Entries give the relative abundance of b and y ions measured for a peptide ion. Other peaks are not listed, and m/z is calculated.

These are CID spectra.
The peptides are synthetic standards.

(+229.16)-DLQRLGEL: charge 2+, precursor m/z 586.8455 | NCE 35
[318.166, 1] = y3
[358.208, 5] = y6^2+
[371.724, 13] = b4^2+
[414.751, 4] = y7^2+
[428.266, 15] = b5^2+
[431.250, 5] = y4
[456.777, 16] = b6^2+
[458.281, 1] = b2
[521.298, 100] = b7^2+
[742.441, 7] = b4
[828.494, 4] = y7
[855.525, 5] = b5
[912.546, 4] = b6
[1041.589, 2] = b7

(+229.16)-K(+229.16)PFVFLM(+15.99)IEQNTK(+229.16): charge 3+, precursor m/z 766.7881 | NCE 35
[342.744, 5] = b2^2+
[376.276, 27] = y1
[416.278, 11] = b3^2+
[465.812, 19] = b4^2+
[477.323, 24] = y2
[481.279, 5] = y6^2+
[539.347, 51] = b5^2+
[587.428, 22] = b1
[591.366, 46] = y3
[595.889, 59] = b6^2+
[669.406, 100] = b7^2+
[684.481, 3] = b2
[719.425, 54] = y4
[725.948, 95] = b8^2+
[734.408, 8] = y10^2+
[790.470, 78] = b9^2+
[831.549, 16] = b3
[848.468, 70] = y5
[854.499, 54] = b10^2+
[856.468, 5] = y12^2+
[911.521, 35] = b11^2+
[930.618, 16] = b4
[961.552, 43] = y6
[1077.686, 11] = b5
[1108.587, 11] = y7
[1190.770, 14] = b6
[1221.671, 3] = y8
[1337.806, 5] = b7
[1368.740, 3] = y9

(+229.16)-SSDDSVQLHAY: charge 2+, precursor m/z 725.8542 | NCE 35
[390.177, 19] = y3
[503.261, 5] = y4
[519.261, 13] = b3
[599.799, 85] = b9^2+
[631.320, 4] = y5
[634.288, 25] = b4
[635.317, 100] = b10^2+
[817.420, 11] = y7
[820.389, 15] = b6
[932.447, 8] = y8
[948.447, 41] = b7
[1061.531, 81] = b8

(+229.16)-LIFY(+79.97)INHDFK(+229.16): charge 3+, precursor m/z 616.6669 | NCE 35
[188.642, 2] = y1^2+
[343.254, 10] = b1
[376.276, 100] = y1
[388.219, 25] = y4^2+
[445.240, 9] = y5^2+
[456.338, 8] = b2
[501.782, 5] = y6^2+
[523.344, 74] = y2
[603.407, 17] = b3
[605.815, 43] = b7^2+
[623.297, 4] = y7^2+
[638.371, 46] = y3
[663.328, 64] = b8^2+
[696.831, 5] = y8^2+
[736.862, 14] = b9^2+
[753.373, 12] = y9^2+
[775.430, 15] = y4
[846.436, 27] = b4
[889.473, 15] = y5
[959.520, 10] = b5
[1002.557, 5] = y6
[1073.563, 26] = b6

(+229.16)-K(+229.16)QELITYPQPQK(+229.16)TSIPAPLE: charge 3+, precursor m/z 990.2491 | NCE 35
[358.197, 13] = y3
[422.768, 11] = b3^2+
[429.234, 2] = y4
[479.310, 4] = b4^2+
[526.287, 44] = y5
[535.852, 5] = b5^2+
[586.376, 13] = b6^2+
[587.428, 15] = b1
[639.371, 6] = y6
[667.908, 21] = b7^2+
[705.414, 10] = y11^2+
[716.434, 4] = b8^2+
[780.464, 31] = b9^2+
[817.969, 13] = y13^2+
[827.451, 1] = y8
[828.990, 1] = b10^2+
[844.529, 3] = b3
[893.019, 2] = b11^2+
[899.501, 5] = y14^2+
[957.613, 4] = b4
[1070.697, 11] = b5
[1071.648, 25] = b12^2+
[1122.172, 8] = b13^2+
[1127.630, 1] = y18^2+
[1165.688, 22] = b14^2+
[1171.745, 10] = b6
[1184.709, 2] = y9
[1222.230, 100] = b15^2+
[1270.756, 1] = b16^2+
[1306.275, 49] = b17^2+
[1334.808, 25] = b7
[1409.820, 17] = y11
[1411.343, 3] = b19^2+
[1537.879, 1] = y12
[1559.920, 8] = b9
[1634.932, 15] = y13

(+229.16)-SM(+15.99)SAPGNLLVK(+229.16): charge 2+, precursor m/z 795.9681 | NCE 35
[317.202, 7] = b1
[376.276, 46] = y1
[464.238, 4] = b2
[475.344, 23] = y2
[485.318, 2] = y7^2+
[520.837, 2] = y8^2+
[551.270, 10] = b3
[588.428, 16] = y3
[622.307, 34] = b4
[701.512, 9] = y4
[719.360, 2] = b5
[776.381, 3] = b6
[815.555, 4] = y5
[872.577, 5] = y6
[890.424, 5] = b7
[969.629, 100] = y7
[1003.508, 8] = b8
[1040.667, 13] = y8
[1116.592, 16] = b9
[1127.699, 11] = y9
[1215.661, 18] = b10
[1274.734, 3] = y10

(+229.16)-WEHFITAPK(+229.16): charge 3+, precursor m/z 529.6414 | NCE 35
[237.168, 5] = y2^2+
[341.679, 19] = b3^2+
[376.276, 8] = y1
[415.213, 45] = b4^2+
[416.250, 26] = b1
[471.755, 67] = b5^2+
[473.328, 100] = y2
[521.816, 1] = y7^2+
[522.279, 10] = b6^2+
[544.366, 17] = y3
[545.292, 5] = b2
[557.798, 22] = b7^2+
[606.324, 1] = b8^2+
[645.413, 41] = y4
[682.351, 16] = b3
[758.497, 10] = y5
[829.419, 6] = b4
[942.503, 1] = b5
[1114.588, 1] = b7

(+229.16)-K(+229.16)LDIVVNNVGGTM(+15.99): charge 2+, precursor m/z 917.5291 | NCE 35
[381.144, 4] = y4
[480.212, 4] = y5
[563.884, 13] = b6^2+
[587.428, 8] = b1
[594.255, 4] = y6
[620.905, 19] = b7^2+
[677.927, 60] = b8^2+
[700.512, 6] = b2
[708.298, 8] = y7
[727.461, 100] = b9^2+
[755.971, 47] = b10^2+
[784.482, 62] = b11^2+
[807.367, 4] = y8
[815.539, 49] = b3
[835.006, 70] = b12^2+
[928.623, 15] = b4
[1019.519, 6] = y10
[1027.692, 36] = b5
[1126.760, 40] = b6
[1240.803, 15] = b7
[1354.846, 15] = b8
[1453.914, 25] = b9
[1510.936, 6] = b10
[1567.957, 4] = b11